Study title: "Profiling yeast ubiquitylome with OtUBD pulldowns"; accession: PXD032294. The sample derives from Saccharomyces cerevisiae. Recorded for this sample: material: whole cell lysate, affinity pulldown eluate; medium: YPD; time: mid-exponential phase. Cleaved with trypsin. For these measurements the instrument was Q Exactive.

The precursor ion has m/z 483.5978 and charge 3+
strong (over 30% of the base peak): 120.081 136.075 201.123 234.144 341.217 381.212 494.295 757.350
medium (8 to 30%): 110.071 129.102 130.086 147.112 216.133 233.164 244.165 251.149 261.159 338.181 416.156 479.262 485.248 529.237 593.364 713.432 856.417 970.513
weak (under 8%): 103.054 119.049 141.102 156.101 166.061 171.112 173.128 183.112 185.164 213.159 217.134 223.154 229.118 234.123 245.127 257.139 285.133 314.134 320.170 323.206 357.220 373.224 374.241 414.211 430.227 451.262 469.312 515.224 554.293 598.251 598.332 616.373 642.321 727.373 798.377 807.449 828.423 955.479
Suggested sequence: DLLHYDVVIFSK [99%]
Modified residues: none; Mass error: +0.3 ppm; Matched intensity: 75%; Cleavages seen: 10 of 11; Source protein: Arrestin-related trafficking adapter 6 (ALY1, P36117); Protein positions: 349-360; Observed mass: 1447.772 Da; Residues whose order the peaks leave open: D1-L2
Ions assigned: imm H = 110.071; imm F = 120.081; y1-H2O = 129.102; y1-NH3 = 130.086; imm Y = 136.075; y1 = 147.112; int(VI-CO) = 185.164; a2 = 201.123; int(VI) = 213.159; y2-H2O = 216.133; int(LH-CO) = 223.154; b2 = 229.118; int(IF-CO) = 233.164; y2 = 234.144; int(LH) = 251.149; int(IF) = 261.159; y3 = 381.212; int(LHY) = 414.211; int(HYD) = 416.156; a4 = 451.262; b4 = 479.262; y4 = 494.295; int(HYDV) = 515.224; int(LHYD) = 529.237; y9++ = 554.293; y5 = 593.364; b5 = 642.321; b6 = 757.350; a7 = 828.423; b7 = 856.417; b8 = 955.479; y8 = 970.513